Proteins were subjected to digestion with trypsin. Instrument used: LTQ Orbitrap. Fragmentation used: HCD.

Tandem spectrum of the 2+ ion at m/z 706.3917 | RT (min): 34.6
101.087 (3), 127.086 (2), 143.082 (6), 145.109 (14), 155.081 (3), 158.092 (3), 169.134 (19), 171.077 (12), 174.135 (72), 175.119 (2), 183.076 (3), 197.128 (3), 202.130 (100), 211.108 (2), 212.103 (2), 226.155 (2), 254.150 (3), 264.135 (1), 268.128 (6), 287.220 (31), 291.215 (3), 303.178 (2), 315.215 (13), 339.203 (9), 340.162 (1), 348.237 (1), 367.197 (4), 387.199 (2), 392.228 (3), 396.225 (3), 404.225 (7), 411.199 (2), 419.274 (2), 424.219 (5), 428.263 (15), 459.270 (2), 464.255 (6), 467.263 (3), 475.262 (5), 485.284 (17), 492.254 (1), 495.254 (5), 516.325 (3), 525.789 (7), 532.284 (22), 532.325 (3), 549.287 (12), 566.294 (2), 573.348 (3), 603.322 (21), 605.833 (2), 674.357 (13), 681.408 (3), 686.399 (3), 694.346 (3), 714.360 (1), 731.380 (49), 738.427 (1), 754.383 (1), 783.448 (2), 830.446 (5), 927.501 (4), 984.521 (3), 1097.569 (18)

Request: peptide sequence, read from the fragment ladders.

The neutral mass of the precursor (m/z 706.3917, 2+) is 1410.769 Da.

Take water plus a proton (19.018) as the start and read the y series from the C-terminus:
y1 175.119: +156.101 = R
y(n) 303.178: +128.059 = a mass that would fit Q, or A + G
y(n) 404.225: +101.047 = T
y(n) 475.262: +71.037 = A
y(n) 532.284: +57.022 = G
y(n) 603.322: +71.038 = A
y(n) 674.357: +71.035 = A
y(n) 731.380: +57.023 = G
y(n) 830.446: +99.066 = V
y(n) 927.501: +97.055 = P
y(n) 984.521: +57.020 = G
y(n) 1097.569: +113.048 = P(+15.99)
End of the y ladder to MH+: 314.21 = a mass that would fit A + V, or G + L/I, after taking off the terminal +144.10

b fragments, read from the N-terminus, starting with one proton (1.007):
b1 202.130: +201.123 = G with the terminal +144.10
b2 315.215: +113.085 = L/I
b3 428.263: +113.048 = P(+15.99)
b4 485.284: +57.021 = G
b6 681.408: +196.124 = a mass that would fit P + V
b7 738.427: +57.019 = G

What the steps support is [iTRAQ4plex]-GLP[Oxidation]GPVGAAGAT[128.059]R; they leave the rest open. L = Leu or Ile.

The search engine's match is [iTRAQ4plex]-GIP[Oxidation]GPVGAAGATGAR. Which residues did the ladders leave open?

GA weighs 128.059, for the gap of 128.059.
Total: 1410.770 Da calculated, 1410.769 Da from the precursor.

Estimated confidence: good
Matched peaks: 175.119 y1+, 303.178 y3+, 404.225 y4+, 475.262 y5+, 532.284 y6+, 603.322 y7+, 674.357 y8+, 731.380 y9+, 830.446 y10+, 927.501 y11+, 464.255 y11++, 984.521 y12+, 1097.569 y13+, 549.287 y13++, 605.833 y14++, 202.130 b1+, 315.215 b2+, 428.263 b3+, 485.284 b4+, 681.408 b6+, 738.427 b7+, 158.092 y1-NH3+, 387.199 y4-NH3+, 714.360 y9-NH3+, 174.135 a1+, 287.220 a2+, 127.086 GP-CO internal, 143.082 AA internal, 155.081 GP internal, 169.134 PV-CO internal, 171.077 P[Oxidation]G internal, 197.128 PV internal, 254.150 GPV internal, 268.128 P[Oxidation]GP internal, 367.197 P[Oxidation]GPV internal, 396.225 PVGAA internal, 424.219 P[Oxidation]GPVG internal, 495.254 P[Oxidation]GPVGA internal, 145.109 whole tag